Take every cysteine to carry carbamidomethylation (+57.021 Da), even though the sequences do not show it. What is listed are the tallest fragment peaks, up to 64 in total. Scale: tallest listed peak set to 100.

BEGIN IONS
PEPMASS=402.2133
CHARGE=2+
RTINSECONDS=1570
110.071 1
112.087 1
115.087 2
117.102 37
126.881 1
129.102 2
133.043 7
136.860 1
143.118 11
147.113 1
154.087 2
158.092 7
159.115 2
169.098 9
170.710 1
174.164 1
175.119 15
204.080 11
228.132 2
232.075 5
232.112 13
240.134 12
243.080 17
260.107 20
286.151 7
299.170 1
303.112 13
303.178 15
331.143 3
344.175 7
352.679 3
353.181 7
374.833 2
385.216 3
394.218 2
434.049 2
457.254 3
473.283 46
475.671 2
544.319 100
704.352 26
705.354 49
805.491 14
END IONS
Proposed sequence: VCAAVGAR, 99%
Modifications: only the fixed ones | Formula: C32H58N12O10S | Theoretical neutral mass: 802.4120 Da | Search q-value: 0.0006 | Protein's organism: Drosophila melanogaster | Order taken from the database: A4-V5, G6-A7
Interpreted peaks: 544.319 (y6); 473.283 (y5); 704.352 (y7); 260.107 (b2); 303.178 (y3); 175.119 (y1); 303.112 (internal CAA); 232.112 (a2); 204.080 (internal CA-CO); 286.151 (y3-NH3); 133.043 (immonium C(cam)); 158.092 (y1-NH3); 232.075 (internal CA); 352.679 (y7²⁺); 331.143 (b3); 385.216 (y4-NH3); 228.132 (internal AVG); 299.170 (internal AAVG); 112.087 (immonium R-NH3)

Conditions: organism=Drosophila melanogaster. Conditions of this sample: strain: w1118; material: sperm from seminal vesicles; time: 7 days old; medium: cornmeal medium. Proteins were subjected to digestion with trypsin. Recorded on Q Exactive.